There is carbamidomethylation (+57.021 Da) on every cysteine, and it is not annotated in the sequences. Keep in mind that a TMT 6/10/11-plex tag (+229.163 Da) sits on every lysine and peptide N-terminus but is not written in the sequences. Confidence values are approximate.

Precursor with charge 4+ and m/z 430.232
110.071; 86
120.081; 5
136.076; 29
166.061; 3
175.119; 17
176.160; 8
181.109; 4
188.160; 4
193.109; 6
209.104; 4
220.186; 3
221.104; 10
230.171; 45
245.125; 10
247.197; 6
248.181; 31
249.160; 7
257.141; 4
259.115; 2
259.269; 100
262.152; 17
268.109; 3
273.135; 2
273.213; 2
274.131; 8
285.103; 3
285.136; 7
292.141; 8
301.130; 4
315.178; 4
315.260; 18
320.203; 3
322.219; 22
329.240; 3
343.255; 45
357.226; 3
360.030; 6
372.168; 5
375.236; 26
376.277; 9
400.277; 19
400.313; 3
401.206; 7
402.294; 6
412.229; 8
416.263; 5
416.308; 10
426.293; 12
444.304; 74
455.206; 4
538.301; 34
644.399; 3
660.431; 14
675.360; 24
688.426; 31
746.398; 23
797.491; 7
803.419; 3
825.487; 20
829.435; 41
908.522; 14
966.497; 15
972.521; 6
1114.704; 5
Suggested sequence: LTPFHM[Oxidation]AHYISR (0.99)
Calculated mass: 1716.8973 Da
Bond coverage: 10 of 11
Precursor neutral mass: 1716.899 Da
Residues the ladder does not order: P3-F4
Explained peaks: immonium H at 110.071, immonium F at 120.081, immonium Y at 136.076, y1 at 175.119, internal AH-CO at 181.109, internal AH at 209.104, intact tag at 230.171, y2-NH3 at 245.125, internal FH-CO at 257.141, y2 at 262.152, internal HY-CO at 273.135, internal HM[Oxidation] at 285.103, internal FH at 285.136, internal HY at 301.130, a1 at 315.260, b1 at 343.255, y3-H2O at 357.226, internal AHY at 372.168, y3 at 375.236, a2 at 416.308, b2-H2O at 426.293, b2 at 444.304, y4 at 538.301, a4 at 660.431, y5 at 675.360, b4 at 688.426, y6 at 746.398, a5 at 797.491, b5 at 825.487, y7-CH4SO at 829.435, b6-CH4SO at 908.522, y8-CH4SO at 966.497, b6 at 972.521

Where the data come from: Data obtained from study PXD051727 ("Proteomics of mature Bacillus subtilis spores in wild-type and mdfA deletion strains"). The analysed material came from Bacillus subtilis PY79. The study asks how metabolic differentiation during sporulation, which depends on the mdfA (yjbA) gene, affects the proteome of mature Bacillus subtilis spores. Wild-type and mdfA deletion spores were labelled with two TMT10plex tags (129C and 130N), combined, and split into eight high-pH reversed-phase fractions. The sample: strain: PY79; material: mature spores; extract: high pH reversed-phase peptide fraction; fraction: 8. Protease: trypsin. The data come from Orbitrap Fusion.